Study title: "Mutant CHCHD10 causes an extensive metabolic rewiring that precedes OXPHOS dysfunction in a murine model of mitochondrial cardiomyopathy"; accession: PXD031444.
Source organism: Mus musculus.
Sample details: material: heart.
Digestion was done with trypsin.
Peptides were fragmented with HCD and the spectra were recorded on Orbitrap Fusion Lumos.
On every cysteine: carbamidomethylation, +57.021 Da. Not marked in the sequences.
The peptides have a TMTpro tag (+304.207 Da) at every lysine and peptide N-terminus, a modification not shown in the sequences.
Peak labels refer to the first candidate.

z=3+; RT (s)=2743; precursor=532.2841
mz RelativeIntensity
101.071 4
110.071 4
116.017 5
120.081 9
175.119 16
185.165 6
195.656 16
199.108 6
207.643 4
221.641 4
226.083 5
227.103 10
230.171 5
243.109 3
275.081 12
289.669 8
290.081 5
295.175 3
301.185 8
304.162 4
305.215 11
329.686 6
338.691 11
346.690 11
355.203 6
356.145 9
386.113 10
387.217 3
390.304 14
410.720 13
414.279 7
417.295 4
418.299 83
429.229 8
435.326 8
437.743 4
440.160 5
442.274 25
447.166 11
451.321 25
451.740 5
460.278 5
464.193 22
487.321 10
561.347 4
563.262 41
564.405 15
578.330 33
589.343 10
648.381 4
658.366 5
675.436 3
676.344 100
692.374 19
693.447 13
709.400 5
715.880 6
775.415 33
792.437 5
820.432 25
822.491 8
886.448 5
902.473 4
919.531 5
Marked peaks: y5 at 676.344, b1 at 418.299, y4 at 563.262, b2 at 578.330, y6 at 775.415, b4 at 820.432, y3 at 464.193, b3 at 692.374, y1 at 175.119, a1 at 390.304, internal CN at 275.081, cleaved tag at 305.215, y3-NH3 at 447.166, a4 at 792.437, internal CE at 290.081, y7-NH3 at 886.448, Q immonium at 101.071, b5-NH3 at 902.473, y2 at 304.162, internal NQ at 243.109
Top hit: ICNQVLVCER
Match probability: 99%
Mods: only the fixed ones | Chemical formula: C60[13C]7H116N18[15N]2O20S2 | Precursor error: +0.8 ppm | Explained intensity: 57% | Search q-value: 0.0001 | Protein match: Succinate--CoA ligase [ADP-forming] subunit beta, mitochondrial (Sucla2, Q9Z2I9) | Location: 151-160 | Species: Mus musculus | Residues the ladder does not order: none